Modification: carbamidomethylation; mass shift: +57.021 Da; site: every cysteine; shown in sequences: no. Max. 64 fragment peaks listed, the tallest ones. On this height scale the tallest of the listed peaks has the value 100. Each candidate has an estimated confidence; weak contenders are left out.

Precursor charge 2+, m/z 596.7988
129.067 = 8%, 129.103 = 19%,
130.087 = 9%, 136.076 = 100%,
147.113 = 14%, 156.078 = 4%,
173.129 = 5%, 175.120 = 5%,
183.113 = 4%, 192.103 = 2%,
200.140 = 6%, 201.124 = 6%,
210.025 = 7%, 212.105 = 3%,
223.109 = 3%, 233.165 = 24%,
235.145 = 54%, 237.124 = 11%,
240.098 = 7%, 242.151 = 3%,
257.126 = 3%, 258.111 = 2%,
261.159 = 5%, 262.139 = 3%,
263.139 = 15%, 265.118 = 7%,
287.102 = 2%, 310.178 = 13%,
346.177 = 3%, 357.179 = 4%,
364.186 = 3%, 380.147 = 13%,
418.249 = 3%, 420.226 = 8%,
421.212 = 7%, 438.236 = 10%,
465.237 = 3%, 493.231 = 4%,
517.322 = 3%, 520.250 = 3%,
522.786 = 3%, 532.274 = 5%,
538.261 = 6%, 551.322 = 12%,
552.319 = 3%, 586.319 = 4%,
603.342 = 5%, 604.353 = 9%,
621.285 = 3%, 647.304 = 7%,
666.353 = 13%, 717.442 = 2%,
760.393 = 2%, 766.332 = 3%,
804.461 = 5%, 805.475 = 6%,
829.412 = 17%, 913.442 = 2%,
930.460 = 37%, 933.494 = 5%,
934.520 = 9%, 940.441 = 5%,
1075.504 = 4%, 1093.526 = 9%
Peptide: VYTYDIQYK
Reliability: near certain, 99%
Modifications: none
Calculated monoisotopic mass: 1191.5812 Da
Precursor error: +1.6 ppm
Share of listed intensity explained: 68%
Bonds covered: 8 of 8
Ion assignments: [(136.08, "Y immonium"), (235.15, "a2"), (930.46, "y7"), (129.10, "y1-18"), (829.41, "y6"), (263.14, "b2"), (147.11, "y1"), (310.18, "y2"), (380.15, "internal TYD"), (666.35, "y5"), (551.32, "y4"), (237.12, "internal YT-28"), (438.24, "y3"), (1093.53, "y8"), (130.09, "y1-17"), (420.23, "y3-18"), (265.12, "internal YT"), (421.21, "y3-17"), (538.26, "y8-18^2"), (493.23, "internal TYDI"), (1075.50, "y8-18"), (357.18, "internal DIQ"), (242.15, "internal IQ"), (364.19, "b3"), (346.18, "b3-18"), (913.44, "y7-17")]

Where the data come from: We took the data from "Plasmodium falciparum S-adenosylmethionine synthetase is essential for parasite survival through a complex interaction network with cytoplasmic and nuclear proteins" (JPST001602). Recorded for this sample: organism: Plasmodium falciparum; strain: NF54; extract: streptavidin pull-down of biotinylated proteins; method: nanoLC-MS/MS Orbitrap Exploris 480 DDA positive mode. Digestion enzyme: trypsin. These are HCD spectra.